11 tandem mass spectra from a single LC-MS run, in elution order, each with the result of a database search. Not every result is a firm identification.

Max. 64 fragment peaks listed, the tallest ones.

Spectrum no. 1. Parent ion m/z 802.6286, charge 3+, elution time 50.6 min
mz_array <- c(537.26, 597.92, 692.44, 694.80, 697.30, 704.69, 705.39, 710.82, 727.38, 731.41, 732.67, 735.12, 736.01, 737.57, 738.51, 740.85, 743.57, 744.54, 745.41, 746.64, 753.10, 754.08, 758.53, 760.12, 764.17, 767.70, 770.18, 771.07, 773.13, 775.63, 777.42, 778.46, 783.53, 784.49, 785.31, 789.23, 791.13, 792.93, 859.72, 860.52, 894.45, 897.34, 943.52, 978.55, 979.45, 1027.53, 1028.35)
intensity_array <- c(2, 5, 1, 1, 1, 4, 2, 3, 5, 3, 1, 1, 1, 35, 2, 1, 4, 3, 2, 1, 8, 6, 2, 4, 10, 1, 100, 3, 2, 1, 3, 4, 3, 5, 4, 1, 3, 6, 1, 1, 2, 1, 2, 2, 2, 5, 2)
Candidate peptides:
1. AGGS[Phospho]PAS[Phospho]YHGS[Phospho]PEASLC[Carbamidomethyl]PQHR - 65%
2. AGGS[Phospho]PASY[Phospho]HGS[Phospho]PEASLC[Carbamidomethyl]PQHR - 10%
3. AGGS[Phospho]PAS[Phospho]Y[Phospho]HGSPEASLC[Carbamidomethyl]PQHR - 5%
4. another sequence or form - 20%
Observed mass: 2404.864 Da
Fragment assignments, assuming the first:
770.18  precursor-H3PO4³⁺
778.46  y_13²⁺
978.55  y_17-H3PO4²⁺
1027.53  y_17²⁺

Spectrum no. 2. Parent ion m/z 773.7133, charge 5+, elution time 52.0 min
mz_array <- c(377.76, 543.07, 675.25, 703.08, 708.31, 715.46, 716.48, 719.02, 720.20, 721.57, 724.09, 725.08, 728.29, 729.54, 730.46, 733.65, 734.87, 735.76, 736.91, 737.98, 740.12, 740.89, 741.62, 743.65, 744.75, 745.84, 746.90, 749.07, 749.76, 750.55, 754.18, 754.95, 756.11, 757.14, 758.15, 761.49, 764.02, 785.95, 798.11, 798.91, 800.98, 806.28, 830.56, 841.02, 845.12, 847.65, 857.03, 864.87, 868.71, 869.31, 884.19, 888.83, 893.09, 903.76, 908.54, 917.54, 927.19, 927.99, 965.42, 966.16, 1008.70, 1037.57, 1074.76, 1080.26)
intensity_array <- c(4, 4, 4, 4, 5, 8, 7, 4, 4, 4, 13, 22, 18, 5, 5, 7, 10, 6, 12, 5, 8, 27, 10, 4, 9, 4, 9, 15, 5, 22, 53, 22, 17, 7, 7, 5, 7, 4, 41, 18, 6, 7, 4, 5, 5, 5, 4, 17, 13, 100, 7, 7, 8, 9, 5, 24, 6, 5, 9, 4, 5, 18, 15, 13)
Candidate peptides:
1. HSS[Phospho]PHQSEDEEEPRDGPLGEDSERYDEEEEAAK with an M+1 precursor - 30%
2. HS[Phospho]SPHQSEDEEEPRDGPLGEDSERYDEEEEAAK with an M+1 precursor - 10%
3. S[Phospho]ERYRHLGSEDDETNDEESSTEIPQFSSC[Carbamidomethyl]SHR - 5%
4. another sequence or form - 55%
Observed mass: 3863.530 Da (M+1 peak)
Fragment assignments, assuming the first:
754.18  precursor-H3PO4⁵⁺
798.11  y_21³⁺
965.42  y_25³⁺
1037.57  y_27³⁺
1080.26  y_28³⁺

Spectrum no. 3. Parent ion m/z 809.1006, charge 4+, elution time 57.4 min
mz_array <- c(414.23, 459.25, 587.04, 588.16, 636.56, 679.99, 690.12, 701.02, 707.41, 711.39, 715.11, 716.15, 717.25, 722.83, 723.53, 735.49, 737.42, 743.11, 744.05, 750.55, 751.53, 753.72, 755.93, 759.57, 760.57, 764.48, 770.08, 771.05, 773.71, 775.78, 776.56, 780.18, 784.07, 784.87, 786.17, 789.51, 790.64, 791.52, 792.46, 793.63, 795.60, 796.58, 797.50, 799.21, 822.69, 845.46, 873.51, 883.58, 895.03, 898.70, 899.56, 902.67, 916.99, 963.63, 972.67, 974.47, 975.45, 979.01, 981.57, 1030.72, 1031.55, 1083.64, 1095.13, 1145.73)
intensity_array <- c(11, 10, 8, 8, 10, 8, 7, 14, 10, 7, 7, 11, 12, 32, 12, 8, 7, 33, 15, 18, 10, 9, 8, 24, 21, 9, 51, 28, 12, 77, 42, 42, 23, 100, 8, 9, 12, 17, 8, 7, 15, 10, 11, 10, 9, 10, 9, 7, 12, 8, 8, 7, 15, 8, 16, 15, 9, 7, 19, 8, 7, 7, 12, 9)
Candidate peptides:
1. KAEGATLSNATGAVESTSQAGDRGS[Phospho]VSS[Phospho]YDR with an M+1 precursor - 20%
2. KAEGATLSNATGAVESTSQAGDRGS[Phospho]VS[Phospho]SYDR with an M+1 precursor - 15%
3. KAEGATLSNATGAVESTS[Phospho]QAGDRGSVSS[Phospho]YDR with an M+1 precursor - 5%
4. KAEGATLSNATGAVESTSQAGDRGSVS[Phospho]S[Phospho]YDR with an M+1 precursor - 5%
5. another sequence or form - 55%
Observed mass: 3232.373 Da (M+1 peak)
Fragment assignments, assuming the first:
587.04  b_13²⁺
636.56  b_14²⁺
679.99  y_11²⁺
690.12  y_5-NH3
701.02  b_15²⁺
707.41  y_5
711.39  y_19³⁺
873.51  y_15²⁺
902.67  b_19²⁺
916.99  y_16²⁺
981.57  y_17²⁺
1083.64  b_12-H2O
1095.13  y_20²⁺
1145.73  y_21²⁺

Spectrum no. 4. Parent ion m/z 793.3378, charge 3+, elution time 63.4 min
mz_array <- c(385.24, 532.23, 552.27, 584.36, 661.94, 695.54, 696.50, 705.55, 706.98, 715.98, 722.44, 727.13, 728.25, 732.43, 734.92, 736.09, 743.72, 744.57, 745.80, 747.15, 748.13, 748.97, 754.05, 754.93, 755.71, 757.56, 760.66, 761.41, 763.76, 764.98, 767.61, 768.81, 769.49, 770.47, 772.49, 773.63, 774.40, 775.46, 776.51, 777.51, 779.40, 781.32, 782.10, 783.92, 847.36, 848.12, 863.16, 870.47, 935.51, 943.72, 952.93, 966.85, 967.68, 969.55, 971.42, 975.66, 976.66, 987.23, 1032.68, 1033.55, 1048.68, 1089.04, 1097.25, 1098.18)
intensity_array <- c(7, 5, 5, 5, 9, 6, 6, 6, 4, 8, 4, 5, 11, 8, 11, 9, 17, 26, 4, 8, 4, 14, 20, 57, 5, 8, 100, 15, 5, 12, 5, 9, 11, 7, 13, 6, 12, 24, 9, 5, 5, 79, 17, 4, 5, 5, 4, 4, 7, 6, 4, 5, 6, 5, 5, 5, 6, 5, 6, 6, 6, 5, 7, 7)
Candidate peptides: unassigned
Observed mass: 2376.992 Da

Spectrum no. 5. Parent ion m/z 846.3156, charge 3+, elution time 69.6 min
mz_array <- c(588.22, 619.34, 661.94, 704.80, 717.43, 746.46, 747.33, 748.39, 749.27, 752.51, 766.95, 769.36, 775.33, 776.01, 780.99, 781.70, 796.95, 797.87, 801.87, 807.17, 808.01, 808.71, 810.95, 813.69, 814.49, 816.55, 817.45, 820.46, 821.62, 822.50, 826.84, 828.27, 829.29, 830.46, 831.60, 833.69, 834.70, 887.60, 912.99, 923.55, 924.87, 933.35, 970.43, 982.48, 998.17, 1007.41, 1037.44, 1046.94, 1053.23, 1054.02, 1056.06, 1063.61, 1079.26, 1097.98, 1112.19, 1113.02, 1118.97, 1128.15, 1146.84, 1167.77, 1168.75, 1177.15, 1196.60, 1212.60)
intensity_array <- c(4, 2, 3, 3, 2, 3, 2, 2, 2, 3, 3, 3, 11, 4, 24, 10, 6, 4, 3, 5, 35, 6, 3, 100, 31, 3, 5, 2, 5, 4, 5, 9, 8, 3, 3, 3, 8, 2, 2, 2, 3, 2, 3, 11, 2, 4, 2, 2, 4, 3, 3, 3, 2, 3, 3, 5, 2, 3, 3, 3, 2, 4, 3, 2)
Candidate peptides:
1. IAELEEERS[Phospho]QGS[Phospho]TS[Phospho]NSDWMK - 30%
2. IAELEEERS[Phospho]QGS[Phospho]TSNS[Phospho]DWMK - 10%
3. IAELEEERS[Phospho]QGSTS[Phospho]NS[Phospho]DWMK - 10%
4. IAELEEERS[Phospho]QGST[Phospho]S[Phospho]NSDWMK - 10%
5. another sequence or form - 40%
Observed mass: 2535.925 Da
Fragment assignments, assuming the first:
775.33  y_12-H2O²⁺
813.69  precursor-H3PO4³⁺
970.43  b_8
982.48  y_15-H2O²⁺

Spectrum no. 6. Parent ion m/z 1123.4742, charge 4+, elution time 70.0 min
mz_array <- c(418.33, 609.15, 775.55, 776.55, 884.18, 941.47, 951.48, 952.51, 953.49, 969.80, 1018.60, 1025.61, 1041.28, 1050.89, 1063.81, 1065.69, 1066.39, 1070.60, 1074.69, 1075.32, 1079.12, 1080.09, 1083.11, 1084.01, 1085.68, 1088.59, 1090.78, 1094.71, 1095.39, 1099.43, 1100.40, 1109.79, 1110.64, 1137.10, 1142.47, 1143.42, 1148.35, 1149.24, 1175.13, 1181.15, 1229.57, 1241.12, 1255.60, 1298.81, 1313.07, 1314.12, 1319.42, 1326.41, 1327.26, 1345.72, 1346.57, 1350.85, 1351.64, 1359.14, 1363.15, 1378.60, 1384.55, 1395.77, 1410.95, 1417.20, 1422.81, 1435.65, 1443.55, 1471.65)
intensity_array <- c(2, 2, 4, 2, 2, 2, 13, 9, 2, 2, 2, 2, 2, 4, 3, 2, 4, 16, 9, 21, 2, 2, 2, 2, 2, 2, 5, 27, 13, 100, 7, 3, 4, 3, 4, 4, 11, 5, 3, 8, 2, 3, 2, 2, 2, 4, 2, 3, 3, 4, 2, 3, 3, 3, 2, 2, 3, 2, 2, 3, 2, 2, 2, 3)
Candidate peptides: no reliable match
Observed mass: 4489.868 Da

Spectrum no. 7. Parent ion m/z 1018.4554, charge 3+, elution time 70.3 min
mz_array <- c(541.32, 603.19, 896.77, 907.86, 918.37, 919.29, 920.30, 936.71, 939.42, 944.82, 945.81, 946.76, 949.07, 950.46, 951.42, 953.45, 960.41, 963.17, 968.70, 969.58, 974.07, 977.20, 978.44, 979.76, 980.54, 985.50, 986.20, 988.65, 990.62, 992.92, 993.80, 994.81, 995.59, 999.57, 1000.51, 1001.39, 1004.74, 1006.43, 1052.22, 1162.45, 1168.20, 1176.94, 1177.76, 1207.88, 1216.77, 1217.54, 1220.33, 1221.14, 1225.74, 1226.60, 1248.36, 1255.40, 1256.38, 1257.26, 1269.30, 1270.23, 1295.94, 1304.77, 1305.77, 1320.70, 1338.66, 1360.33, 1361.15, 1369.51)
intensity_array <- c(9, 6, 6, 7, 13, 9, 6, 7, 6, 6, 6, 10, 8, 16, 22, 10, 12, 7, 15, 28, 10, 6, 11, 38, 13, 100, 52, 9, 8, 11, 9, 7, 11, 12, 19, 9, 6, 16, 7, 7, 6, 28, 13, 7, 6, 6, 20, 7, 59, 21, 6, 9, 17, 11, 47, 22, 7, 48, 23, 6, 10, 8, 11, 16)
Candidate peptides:
1. DSLEASPVLEDNSSHKT[Phospho]PDS[Phospho]LEPSPLK with an M+1 precursor - 35%
2. DSLEASPVLEDNSS[Phospho]HKTPDS[Phospho]LEPSPLK with an M+1 precursor - 15%
3. DSLEASPVLEDNS[Phospho]SHKTPDS[Phospho]LEPSPLK with an M+1 precursor - 15%
4. DSLEASPVLEDNSSHKT[Phospho]PDSLEPS[Phospho]PLK with an M+1 precursor - 10%
5. another sequence or form - 25%
Observed mass: 3052.344 Da (M+1 peak)
Fragment assignments, assuming the first:
541.32  y_5
603.19  b_6
896.77  b_17-H3PO4²⁺
949.07  y_16²⁺
950.46  y_8
969.58  b_26³⁺
979.76  y_26³⁺
985.50  precursor-H3PO4³⁺
1006.43  y_17²⁺
1052.22  b_19²⁺
1162.45  y_10
1168.20  y_20-H2O²⁺
1176.94  y_20²⁺ or y_21-H3PO4²⁺
1207.88  b_22-H3PO4²⁺
1220.33  y_22-H3PO4²⁺
1225.74  y_21²⁺
1256.38  b_23-H3PO4²⁺ or b_22²⁺
1269.30  y_22²⁺
1304.77  y_23²⁺
1369.51  y_24²⁺

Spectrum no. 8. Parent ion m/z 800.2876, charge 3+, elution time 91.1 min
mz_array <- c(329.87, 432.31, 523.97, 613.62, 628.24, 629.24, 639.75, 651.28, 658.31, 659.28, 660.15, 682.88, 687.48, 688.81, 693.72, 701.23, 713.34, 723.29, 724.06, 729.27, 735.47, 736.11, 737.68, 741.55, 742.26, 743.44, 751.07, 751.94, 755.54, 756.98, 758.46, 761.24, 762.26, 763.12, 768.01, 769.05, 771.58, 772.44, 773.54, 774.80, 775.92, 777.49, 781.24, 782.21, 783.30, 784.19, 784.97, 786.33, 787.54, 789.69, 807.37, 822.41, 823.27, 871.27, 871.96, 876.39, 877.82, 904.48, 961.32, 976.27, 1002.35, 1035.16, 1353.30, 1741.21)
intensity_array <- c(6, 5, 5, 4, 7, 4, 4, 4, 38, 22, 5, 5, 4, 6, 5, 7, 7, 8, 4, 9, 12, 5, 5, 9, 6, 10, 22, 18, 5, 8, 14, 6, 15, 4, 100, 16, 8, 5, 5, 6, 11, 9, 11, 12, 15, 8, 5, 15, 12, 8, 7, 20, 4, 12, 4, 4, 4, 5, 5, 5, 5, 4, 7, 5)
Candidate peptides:
1. LS[Phospho]DC[Carbamidomethyl]S[Phospho]DYS[Phospho]GQFLQPEAWR - 40%
2. LS[Phospho]DC[Carbamidomethyl]SDY[Phospho]S[Phospho]GQFLQPEAWR - 20%
3. LS[Phospho]DC[Carbamidomethyl]S[Phospho]DY[Phospho]SGQFLQPEAWR - 15%
4. LSDC[Carbamidomethyl]S[Phospho]DY[Phospho]S[Phospho]GQFLQPEAWR - 5%
5. another sequence or form - 20%
Observed mass: 2397.841 Da
Fragment assignments, assuming the first:
329.87  y_5²⁺
432.31  y_3
523.97  y_8²⁺
628.24  b_10-H3PO4²⁺
658.31  y_5
723.29  b_5
741.55  b_11-H2O²⁺
751.07  b_11²⁺
758.46  b_12-H3PO4²⁺
768.01  precursor-H3PO4³⁺
781.24  y_12²⁺
786.33  y_6
807.37  b_12²⁺
822.41  b_13-H3PO4²⁺
871.27  b_13²⁺ or b_14-H3PO4²⁺
1002.35  y_15²⁺
1353.30  b_10

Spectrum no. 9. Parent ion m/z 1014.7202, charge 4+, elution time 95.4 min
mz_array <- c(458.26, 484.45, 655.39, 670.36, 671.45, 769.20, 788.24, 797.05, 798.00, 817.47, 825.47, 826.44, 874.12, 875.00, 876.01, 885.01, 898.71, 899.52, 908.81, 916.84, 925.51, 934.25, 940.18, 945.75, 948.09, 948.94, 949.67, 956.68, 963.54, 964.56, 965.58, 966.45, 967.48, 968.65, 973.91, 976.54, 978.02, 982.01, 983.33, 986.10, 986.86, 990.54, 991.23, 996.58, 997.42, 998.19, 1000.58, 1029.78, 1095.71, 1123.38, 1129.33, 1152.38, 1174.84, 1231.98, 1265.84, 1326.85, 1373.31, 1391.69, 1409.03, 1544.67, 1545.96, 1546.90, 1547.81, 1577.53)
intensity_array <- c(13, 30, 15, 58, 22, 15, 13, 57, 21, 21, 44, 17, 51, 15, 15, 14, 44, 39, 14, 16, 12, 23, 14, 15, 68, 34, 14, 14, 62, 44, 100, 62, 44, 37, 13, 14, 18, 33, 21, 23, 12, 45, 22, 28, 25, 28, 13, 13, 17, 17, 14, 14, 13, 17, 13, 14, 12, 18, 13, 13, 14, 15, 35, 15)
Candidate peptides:
1. QILPT[Phospho]PSLIPTIEEEDSDEDC[Carbamidomethyl]PQGSQQPSLPDPVSR with an M+1 precursor - 25%
2. QILPTPSLIPT[Phospho]IEEEDSDEDC[Carbamidomethyl]PQGSQQPSLPDPVSR with an M+1 precursor - 25%
3. QILPTPSLIPTIEEEDS[Phospho]DEDC[Carbamidomethyl]PQGSQQPSLPDPVSR with an M+1 precursor - 20%
4. QILPTPS[Phospho]LIPTIEEEDSDEDC[Carbamidomethyl]PQGSQQPSLPDPVSR with an M+1 precursor - 15%
5. another sequence or form - 15%
Observed mass: 4054.852 Da (M+1 peak)
Fragment assignments, assuming the first:
458.26  y_4
484.45  y_9²⁺
670.36  y_6
671.45  y_6 iso1
797.05  y_15²⁺
817.47  b_7
1095.71  y_10
1152.38  b_20²⁺
1231.98  b_21²⁺ or b_22-H3PO4²⁺
1373.31  b_24²⁺
1544.67  b_27²⁺ or b_28-H3PO4²⁺

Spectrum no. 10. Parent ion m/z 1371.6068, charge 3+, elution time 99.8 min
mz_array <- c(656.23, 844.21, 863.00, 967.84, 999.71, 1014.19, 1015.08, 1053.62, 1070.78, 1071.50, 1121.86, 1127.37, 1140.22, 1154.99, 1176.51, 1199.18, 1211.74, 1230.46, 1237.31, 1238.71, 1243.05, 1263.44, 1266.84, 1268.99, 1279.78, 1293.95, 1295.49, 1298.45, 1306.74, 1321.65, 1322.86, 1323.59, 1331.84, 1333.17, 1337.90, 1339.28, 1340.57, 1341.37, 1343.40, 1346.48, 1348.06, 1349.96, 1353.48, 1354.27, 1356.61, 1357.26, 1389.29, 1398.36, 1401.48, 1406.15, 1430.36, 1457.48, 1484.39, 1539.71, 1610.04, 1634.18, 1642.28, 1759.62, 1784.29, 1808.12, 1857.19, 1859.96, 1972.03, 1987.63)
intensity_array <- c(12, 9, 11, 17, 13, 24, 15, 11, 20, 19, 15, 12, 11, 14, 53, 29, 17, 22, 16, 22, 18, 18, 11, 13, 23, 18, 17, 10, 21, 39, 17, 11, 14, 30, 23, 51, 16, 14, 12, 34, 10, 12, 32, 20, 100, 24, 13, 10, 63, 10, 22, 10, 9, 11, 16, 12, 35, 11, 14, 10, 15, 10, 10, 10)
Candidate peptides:
1. DLATVNTNPFDEPDVTELNPFGDPDSEEPITETTS[Phospho]PK with an M+1 precursor - 50%
2. DLATVNTNPFDEPDVTELNPFGDPDSEEPIT[Phospho]ETTSPK with an M+1 precursor - 5%
3. DLATVNTNPFDEPDVTELNPFGDPDSEEPITET[Phospho]TSPK with an M+1 precursor - 5%
4. DLATVNTNPFDEPDVTELNPFGDPDSEEPITETT[Phospho]SPK with an M+1 precursor - 5%
5. another sequence or form - 35%
Observed mass: 4111.799 Da (M+1 peak)
Fragment assignments, assuming the first:
1014.19  y_18²⁺
1053.62  y_9
1127.37  y_20²⁺
1349.96  y_24²⁺
1389.29  y_25-H2O²⁺
1398.36  y_25²⁺ or y_12
1401.48  b_26²⁺
1642.28  y_29²⁺
1972.03  b_18

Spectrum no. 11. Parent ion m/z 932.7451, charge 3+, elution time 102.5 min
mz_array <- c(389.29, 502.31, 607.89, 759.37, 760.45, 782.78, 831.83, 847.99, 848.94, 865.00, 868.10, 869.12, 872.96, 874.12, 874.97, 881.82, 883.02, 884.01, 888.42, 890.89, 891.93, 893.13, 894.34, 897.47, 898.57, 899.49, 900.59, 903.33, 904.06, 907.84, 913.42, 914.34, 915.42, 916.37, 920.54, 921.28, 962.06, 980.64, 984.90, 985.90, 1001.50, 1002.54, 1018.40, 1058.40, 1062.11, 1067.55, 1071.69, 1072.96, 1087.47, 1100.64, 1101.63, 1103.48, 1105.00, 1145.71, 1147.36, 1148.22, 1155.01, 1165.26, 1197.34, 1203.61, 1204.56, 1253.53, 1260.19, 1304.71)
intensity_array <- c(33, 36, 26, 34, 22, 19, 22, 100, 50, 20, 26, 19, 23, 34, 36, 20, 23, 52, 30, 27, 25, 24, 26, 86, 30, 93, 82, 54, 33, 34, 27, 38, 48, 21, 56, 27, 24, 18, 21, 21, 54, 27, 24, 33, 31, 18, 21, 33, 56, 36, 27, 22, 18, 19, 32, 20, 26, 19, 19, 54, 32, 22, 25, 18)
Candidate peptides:
1. LSNGS[Phospho]IDSTDDTS[Phospho]QIVELQELLEK with an M+2 precursor - 20%
2. LS[Phospho]NGSIDSTDDTS[Phospho]QIVELQELLEK with an M+2 precursor - 20%
3. LSNGSIDS[Phospho]TDDTS[Phospho]QIVELQELLEK with an M+2 precursor - 10%
4. LSNGS[Phospho]IDSTDDT[Phospho]SQIVELQELLEK with an M+2 precursor - 5%
5. another sequence or form - 45%
Observed mass: 2795.213 Da (M+2 peak)
Fragment assignments, assuming the first:
389.29  y_3
502.31  y_4
759.37  y_6
847.99  b_15²⁺
888.42  b_16-H2O²⁺
897.47  b_16²⁺
899.49  precursor-H3PO4³⁺
920.54  y_15²⁺
962.06  b_17²⁺ or y_16-H2O²⁺
1001.50  y_8
1002.54  y_8 iso1
1018.40  b_18²⁺
1087.47  b_11-H3PO4
1100.64  y_9
1101.63  y_9 iso1
1147.36  b_20²⁺
1155.01  b_21-H3PO4²⁺
1203.61  b_21²⁺
1260.19  b_22²⁺

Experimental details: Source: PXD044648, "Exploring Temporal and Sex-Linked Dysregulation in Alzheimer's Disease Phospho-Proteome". The sample originates from Mus musculus. Hippocampus lysed in 2% SDS with protease/phosphatase inhibitors, FASP digestion with LysC/trypsin, C18 desalting, TiO2 phosphopeptide enrichment; 300 ng injected, randomized; NanoAcquity UPLC with Orbitrap Elite LC-MS/MS. Sample conditions: material: hippocampus; time: 9 months of age; extract: TiO2-enriched phosphopeptides. The digest was prepared with trypsin. The instrument was LTQ Orbitrap Elite, and the fragmentation method was CID. Fragment masses are of low resolution, good to about 0.5 m/z.